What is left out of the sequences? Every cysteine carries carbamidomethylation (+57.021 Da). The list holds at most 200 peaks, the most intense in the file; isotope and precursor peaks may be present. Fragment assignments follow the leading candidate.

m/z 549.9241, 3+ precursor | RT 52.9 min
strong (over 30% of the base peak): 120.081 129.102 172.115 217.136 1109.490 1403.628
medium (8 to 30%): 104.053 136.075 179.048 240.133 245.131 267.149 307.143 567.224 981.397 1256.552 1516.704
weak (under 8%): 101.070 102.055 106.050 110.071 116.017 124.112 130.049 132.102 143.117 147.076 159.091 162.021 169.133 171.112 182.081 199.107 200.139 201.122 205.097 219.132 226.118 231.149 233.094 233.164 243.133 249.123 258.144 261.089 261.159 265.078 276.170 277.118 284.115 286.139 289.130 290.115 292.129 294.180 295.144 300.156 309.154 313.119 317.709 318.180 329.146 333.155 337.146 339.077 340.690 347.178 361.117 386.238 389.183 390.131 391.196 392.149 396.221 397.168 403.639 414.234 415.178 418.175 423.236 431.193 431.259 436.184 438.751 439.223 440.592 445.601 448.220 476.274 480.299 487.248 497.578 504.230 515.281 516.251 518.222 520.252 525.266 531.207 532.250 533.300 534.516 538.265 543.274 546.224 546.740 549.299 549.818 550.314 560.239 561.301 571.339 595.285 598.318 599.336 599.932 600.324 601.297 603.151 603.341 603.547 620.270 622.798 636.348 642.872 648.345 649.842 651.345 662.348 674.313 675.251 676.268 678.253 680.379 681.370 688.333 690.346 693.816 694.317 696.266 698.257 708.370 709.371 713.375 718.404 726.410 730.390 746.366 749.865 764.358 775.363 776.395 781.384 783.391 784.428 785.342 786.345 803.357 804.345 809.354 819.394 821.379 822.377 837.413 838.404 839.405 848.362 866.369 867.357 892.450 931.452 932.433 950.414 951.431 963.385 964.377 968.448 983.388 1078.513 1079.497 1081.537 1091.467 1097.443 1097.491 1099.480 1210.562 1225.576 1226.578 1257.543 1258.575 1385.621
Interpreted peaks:
mz,ion
179.048,y1 +C
307.143,y2 +K
436.184,y3 +E
567.224,y4 +M
284.115,y4²⁺
696.266,y5 +E
809.354,y6 +L
866.369,y7 +G
981.397,y8 +D
1109.490,y9 +K
1256.552,y10 +F
1403.628,y11 +F
1516.704,y12 +I
245.131,b2 +MI
839.405,b7
1081.537,b9 +LE
289.130,y2-H2O
290.115,y2-NH3
418.175,y3-H2O
678.253,y5-H2O
848.362,y7-H2O
963.385,y8-H2O
546.740,y9-NH3²⁺
620.270,y10-NH3²⁺
1385.621,y11-H2O
217.136,a2
143.117,internal GL-CO
171.112,internal GL
233.094,internal EM-CO
233.164,internal IF-CO
240.133,internal EK-H2O
243.133,internal LE
258.144,internal EK
261.089,internal EM
261.159,internal IF
267.149,internal FF-CO
276.170,internal FK
286.139,internal DGL
295.144,internal FF
300.156,internal GLE
389.183,internal MEK
390.131,internal EME
391.196,internal FKD
414.234,internal KDGL
415.178,internal DGLE
423.236,internal FFK
431.193,internal GLEM
448.220,internal FKDG
518.222,internal EMEK
538.265,internal FFKD
102.055,E immonium
104.053,M immonium
120.081,F immonium
Shortlist:
- MIFFKDGLEMEKC 0.99
Elemental formula: C73H114N16O21S3
Intensity explained: 65%
Bond coverage: 12 of 12
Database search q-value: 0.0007
Source protein: Translationally-controlled tumor protein (Tpt1, P63028)

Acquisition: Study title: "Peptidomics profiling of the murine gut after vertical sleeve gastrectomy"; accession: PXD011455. Organism of origin: Mus musculus. Experimental condition: extract: 80% acetonitrile supernatant, HLB solid phase extraction, reduced and alkylated peptides. Digestion enzyme: none used. MS used: Q Exactive.